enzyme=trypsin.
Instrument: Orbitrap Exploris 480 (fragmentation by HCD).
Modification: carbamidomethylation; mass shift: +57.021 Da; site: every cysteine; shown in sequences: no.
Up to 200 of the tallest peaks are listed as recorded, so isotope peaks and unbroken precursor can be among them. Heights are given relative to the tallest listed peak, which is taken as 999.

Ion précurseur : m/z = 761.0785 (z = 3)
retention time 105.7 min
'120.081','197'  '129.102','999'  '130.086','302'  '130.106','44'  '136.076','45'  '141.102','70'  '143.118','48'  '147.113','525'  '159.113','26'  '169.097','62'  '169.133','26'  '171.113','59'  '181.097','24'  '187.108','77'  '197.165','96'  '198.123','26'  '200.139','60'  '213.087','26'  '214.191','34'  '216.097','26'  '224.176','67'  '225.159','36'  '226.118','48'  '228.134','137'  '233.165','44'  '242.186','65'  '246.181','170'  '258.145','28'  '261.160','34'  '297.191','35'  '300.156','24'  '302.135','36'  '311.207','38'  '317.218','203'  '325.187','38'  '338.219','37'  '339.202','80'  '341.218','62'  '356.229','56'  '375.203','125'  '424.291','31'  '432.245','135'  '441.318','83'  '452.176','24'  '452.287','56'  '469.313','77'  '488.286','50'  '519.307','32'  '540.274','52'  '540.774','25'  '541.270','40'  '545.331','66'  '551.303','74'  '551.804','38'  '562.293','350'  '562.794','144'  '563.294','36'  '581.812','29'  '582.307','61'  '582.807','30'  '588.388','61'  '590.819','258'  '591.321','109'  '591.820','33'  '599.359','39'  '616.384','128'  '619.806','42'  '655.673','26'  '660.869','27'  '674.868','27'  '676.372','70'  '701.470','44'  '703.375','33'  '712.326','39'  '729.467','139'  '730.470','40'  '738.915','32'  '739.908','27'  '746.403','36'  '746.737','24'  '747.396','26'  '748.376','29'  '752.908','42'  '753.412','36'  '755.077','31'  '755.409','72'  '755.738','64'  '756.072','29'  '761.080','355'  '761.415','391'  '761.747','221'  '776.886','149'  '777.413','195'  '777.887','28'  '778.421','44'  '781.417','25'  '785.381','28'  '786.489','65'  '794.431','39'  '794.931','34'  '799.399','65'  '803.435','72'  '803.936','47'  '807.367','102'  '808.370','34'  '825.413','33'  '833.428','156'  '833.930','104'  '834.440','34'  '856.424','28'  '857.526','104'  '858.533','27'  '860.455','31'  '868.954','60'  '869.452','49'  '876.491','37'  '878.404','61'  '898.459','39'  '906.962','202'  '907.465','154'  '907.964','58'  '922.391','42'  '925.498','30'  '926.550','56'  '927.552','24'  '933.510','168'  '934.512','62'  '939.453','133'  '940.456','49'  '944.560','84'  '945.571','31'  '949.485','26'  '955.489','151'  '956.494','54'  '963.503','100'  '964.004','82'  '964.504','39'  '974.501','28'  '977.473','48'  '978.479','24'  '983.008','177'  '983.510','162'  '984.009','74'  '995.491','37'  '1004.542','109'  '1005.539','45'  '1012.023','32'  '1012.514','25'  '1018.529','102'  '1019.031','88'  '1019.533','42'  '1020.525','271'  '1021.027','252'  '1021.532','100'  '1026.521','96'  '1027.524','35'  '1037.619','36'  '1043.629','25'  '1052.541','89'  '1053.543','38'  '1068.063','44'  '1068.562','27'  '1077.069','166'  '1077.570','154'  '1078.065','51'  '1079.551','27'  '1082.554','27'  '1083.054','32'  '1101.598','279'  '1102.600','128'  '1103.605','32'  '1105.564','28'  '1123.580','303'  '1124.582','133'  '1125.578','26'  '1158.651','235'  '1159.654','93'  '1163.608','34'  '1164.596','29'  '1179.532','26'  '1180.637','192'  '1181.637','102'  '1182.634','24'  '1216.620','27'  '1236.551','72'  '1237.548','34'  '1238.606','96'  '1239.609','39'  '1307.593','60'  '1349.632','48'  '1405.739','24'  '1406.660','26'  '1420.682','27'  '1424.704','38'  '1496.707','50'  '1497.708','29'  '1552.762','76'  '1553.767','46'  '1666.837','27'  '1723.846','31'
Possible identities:
- KLNLFIGASVDPAGVTMIDAVK plus a sodium ion in place of a proton (+21.982 Da), site not determined (prob. 90%)
Precursor neutral mass: 2280.214 Da
Assigned peaks: 129.102 (y1-H2O); 147.113 (y1); 761.415 (precursor^3+ 13C); 761.080 (precursor^3+); 130.086 (y1-NH3); 1101.598 (y11); 1020.525 (y20^2+); 590.819 (b11^2+); 1021.027 (y20^2+ 13C); 761.747 (precursor^3+ 13C2); 317.218 (y3); 906.962 (y18^2+); 120.081 (immonium F); 777.413 (y7); 1180.637 (b11); 983.008 (b19^2+); 246.181 (y2); 933.510 (y9); 1077.069 (y21^2+); 983.510 (b19^2+ 13C); 833.428 (y17^2+); 907.465 (y18^2+ 13C); 1077.570 (y21^2+ 13C); 776.886 (y16^2+); 729.467 (b6); 228.134 (LN internal); 432.245 (y4); 1102.600 (y11 13C); 616.384 (b5); 375.203 (NLF internal); 1004.542 (y10); 591.321 (b11^2+ 13C); 833.930 (y17^2+ 13C); 857.526 (b8); 1018.529 (b20^2+); 1181.637 (b11 13C); 1021.532 (y20^2+ 13C2); 963.503 (y19^2+); 1238.606 (y12); 1019.031 (b20^2+ 13C); 944.560 (b9); 441.318 (a4); 964.004 (y19^2+ 13C); 339.202 (b3-NH3); 187.108 (SV internal); 469.313 (b4); 1552.762 (y16); 984.009 (b19^2+ 13C2); 551.303 (y11^2+); 755.409 (precursor-NH3^3+); 803.435 (b16^2+); 676.372 (y6); 141.102 (PA-CO internal); 224.176 (b2-H2O); 545.331 (y5); 242.186 (b2); 786.489 (b7); 755.738 (precursor-NH3^3+ 13C); 341.218 (LNL internal); 934.512 (y9 13C); 169.097 (PA internal); 582.307 (b11-NH3^2+); 588.388 (a5); 200.139 (LN-CO internal); 868.954 (b17^2+); 171.113 (IG internal); 907.964 (y18^2+ 13C2); 926.550 (b9-H2O); 452.287 (b4-NH3); 356.229 (b3); 1078.065 (y21^2+ 13C2); 488.286 (LNLF internal); 869.452 (b17^2+ 13C); 143.118 (IG-CO internal); 226.118 (PAG internal); 803.936 (b16^2+ 13C); 1553.767 (y16 13C); 1005.539 (y10 13C); 778.421 (y7 13C); 701.470 (a6); 233.165 (LF-CO internal); 1068.063 (b21^2+); 130.106 (y1-H2O 13C); 752.908 (b15^2+); 619.806 (y12^2+); 1019.533 (b20^2+ 13C2); 730.470 (b6 13C); 599.359 (b5-NH3); 794.431 (b16-H2O^2+); 1239.609 (y12 13C); 964.504 (y19^2+ 13C2); 1424.704 (y14); 325.187 (PAGV internal); 551.804 (y11^2+ 13C); 338.219 (b3-H2O); 876.491 (y8); 753.412 (b15^2+ 13C); 225.159 (b2-NH3); 261.160 (LF internal); 794.931 (b16-H2O^2+ 13C); 214.191 (a2); 1163.608 (b11-NH3); 703.375 (b14^2+); 591.820 (b11^2+ 13C2); 1103.605 (y11 13C2); 945.571 (b9 13C); 755.077 (precursor-H2O^3+); 925.498 (b18^2+); 582.807 (b11-NH3^2+ 13C); 756.072 (precursor-NH3^3+ 13C2); 581.812 (b11-H2O^2+); 748.376 (y15^2+); 258.145 (ASV internal); 974.501 (b19-NH3^2+); 858.533 (b8 13C); 1068.562 (b21^2+ 13C); 674.868 (b13^2+); 159.113 (y3^2+); 216.097 (GAS internal); 1043.629 (b10); 927.552 (b9-H2O 13C); 1405.739 (b14); 1182.634 (b11 13C2); 300.156 (IDA internal)